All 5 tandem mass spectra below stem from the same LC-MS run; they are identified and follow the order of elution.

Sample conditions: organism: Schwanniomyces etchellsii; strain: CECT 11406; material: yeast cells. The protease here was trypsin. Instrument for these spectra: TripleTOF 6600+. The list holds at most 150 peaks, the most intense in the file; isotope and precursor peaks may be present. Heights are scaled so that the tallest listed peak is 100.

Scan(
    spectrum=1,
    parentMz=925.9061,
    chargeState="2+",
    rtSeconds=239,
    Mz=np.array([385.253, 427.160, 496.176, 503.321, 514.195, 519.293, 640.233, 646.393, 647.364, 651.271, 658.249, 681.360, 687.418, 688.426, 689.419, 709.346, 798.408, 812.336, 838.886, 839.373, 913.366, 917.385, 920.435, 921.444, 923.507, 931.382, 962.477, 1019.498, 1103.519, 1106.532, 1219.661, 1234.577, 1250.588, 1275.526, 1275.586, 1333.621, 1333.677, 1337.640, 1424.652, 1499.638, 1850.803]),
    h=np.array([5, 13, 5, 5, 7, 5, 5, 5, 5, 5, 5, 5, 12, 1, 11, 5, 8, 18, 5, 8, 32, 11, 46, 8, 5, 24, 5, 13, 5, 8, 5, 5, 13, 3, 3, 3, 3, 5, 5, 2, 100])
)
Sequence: SSHDSSGSSVPSSTQEGSK [90%]
Fragment ions:
- prec, 1850.803
- y9, 920.435
- b10-H2O, 913.366
- b10, 931.382
- y13, 1250.588
- b4, 427.160
- y10, 1019.498
- prec-NH3^2+, 917.385
- y9 isotope, 921.444
- y11, 1106.532
- b5, 514.195
- b5-H2O, 496.176
- b7-H2O, 640.233
- b7, 658.249
- y17^2+, 838.886
- y14, 1337.640
- y15, 1424.652

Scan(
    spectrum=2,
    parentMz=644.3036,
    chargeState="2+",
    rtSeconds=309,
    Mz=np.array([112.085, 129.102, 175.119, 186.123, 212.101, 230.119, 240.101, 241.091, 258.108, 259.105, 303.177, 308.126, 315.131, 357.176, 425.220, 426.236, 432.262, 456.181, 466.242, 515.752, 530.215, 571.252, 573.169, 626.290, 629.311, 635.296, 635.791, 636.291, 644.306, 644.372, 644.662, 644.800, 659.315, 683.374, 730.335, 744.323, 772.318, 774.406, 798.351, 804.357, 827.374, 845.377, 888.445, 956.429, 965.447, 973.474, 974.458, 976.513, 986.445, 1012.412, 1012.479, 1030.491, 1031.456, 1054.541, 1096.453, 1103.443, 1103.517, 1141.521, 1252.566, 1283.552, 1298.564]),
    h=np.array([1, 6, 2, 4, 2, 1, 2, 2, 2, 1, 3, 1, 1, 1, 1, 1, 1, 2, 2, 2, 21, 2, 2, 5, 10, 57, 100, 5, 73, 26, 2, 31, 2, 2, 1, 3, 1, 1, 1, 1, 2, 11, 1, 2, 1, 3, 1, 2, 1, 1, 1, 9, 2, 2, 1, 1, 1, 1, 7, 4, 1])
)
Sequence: QEGKTDYYQR [99%]
Fragment ions:
- prec-NH3^2+, 635.791
- prec^2+, 644.306
- prec-H2O^2+, 635.296
- y6, 845.377
- y4, 629.311
- y8, 1030.491
- prec-NH3^2+ isotope, 636.291
- GK internal, 186.123
- y5, 744.323
- y2, 303.177
- y7, 973.474
- y1, 175.119
- b2, 258.108
- b2-H2O, 240.101
- y3, 466.242
- y8^2+, 515.752
- y6-H2O, 827.374
- b4-H2O, 425.220
- imm(R-NH3), 112.085
- b3, 315.131
- b7-H2O, 804.357
- b9-NH3, 1096.453
- y9-H2O, 1141.521
- y8-H2O, 1012.479

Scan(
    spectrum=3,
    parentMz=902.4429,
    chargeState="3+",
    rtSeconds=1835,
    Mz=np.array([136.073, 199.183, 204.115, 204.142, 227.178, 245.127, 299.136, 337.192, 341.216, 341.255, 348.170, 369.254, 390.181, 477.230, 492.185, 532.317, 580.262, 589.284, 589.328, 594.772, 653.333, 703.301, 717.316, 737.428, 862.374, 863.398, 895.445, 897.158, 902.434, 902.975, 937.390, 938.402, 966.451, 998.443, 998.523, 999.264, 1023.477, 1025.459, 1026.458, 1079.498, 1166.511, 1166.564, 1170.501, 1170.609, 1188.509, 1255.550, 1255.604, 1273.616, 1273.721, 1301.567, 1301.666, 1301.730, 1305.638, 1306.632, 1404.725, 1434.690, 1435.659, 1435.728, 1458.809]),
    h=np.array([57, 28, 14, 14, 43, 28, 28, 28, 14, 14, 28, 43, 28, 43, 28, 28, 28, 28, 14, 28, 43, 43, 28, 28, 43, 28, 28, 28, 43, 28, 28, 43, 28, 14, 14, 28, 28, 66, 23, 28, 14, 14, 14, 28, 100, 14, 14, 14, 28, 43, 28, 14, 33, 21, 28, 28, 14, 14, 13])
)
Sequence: IIAAYTFDAGPNAVIYYEQQNESK [90%]
Fragment ions:
- y9, 1188.509
- y8, 1025.459
- imm(Y), 136.073
- b2, 227.178
- b4, 369.254
- y4, 477.230
- y7, 862.374
- b13, 1305.638
- a2, 199.183
- b5, 532.317
- y9^2+, 594.772
- b8, 895.445
- b14, 1404.725
- y8 isotope, 1026.458
- b13 isotope, 1306.632
- a4, 341.255
- y9-H2O, 1170.501

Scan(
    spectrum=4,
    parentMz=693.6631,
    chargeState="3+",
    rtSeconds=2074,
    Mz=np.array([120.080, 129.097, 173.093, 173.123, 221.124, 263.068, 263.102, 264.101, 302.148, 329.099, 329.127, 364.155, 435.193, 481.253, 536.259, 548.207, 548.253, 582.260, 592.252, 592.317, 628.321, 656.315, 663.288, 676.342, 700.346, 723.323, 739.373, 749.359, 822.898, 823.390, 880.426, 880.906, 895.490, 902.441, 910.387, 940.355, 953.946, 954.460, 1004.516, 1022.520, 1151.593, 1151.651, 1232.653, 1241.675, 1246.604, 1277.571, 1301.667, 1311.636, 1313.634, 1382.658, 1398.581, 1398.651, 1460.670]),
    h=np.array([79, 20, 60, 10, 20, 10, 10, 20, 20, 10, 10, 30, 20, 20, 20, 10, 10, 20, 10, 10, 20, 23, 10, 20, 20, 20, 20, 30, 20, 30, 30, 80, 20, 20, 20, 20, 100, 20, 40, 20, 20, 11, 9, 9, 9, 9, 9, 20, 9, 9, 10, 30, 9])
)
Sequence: ATFDFVSC[Carbamidomethyl]FSDEVDALKK [90%]
Fragment ions:
- y16^2+, 953.946
- imm(F), 120.080
- b2, 173.093
- y9, 1004.516
- y13^2+, 749.359
- y15^2+, 880.426
- y12, 1398.651
- y11^2+, 656.315
- b3-H2O, 302.148
- b4, 435.193
- b5, 582.260
- y14^2+, 822.898
- b8-H2O, 910.387
- y10, 1151.593
- y11, 1311.636
- FD internal, 263.102

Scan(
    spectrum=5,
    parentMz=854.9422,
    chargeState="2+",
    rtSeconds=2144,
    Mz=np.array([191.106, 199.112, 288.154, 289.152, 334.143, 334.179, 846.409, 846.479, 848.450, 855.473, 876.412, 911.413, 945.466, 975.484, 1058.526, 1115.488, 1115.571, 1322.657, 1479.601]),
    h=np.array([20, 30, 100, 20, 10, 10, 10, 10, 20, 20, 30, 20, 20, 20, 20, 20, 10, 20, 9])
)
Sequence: FVTAGDEGVSLVFVPTA [90%]
Fragment ions:
- y3, 288.154
- b9, 876.412
- y2, 191.106
- b11-H2O, 1058.526
- b13, 1322.657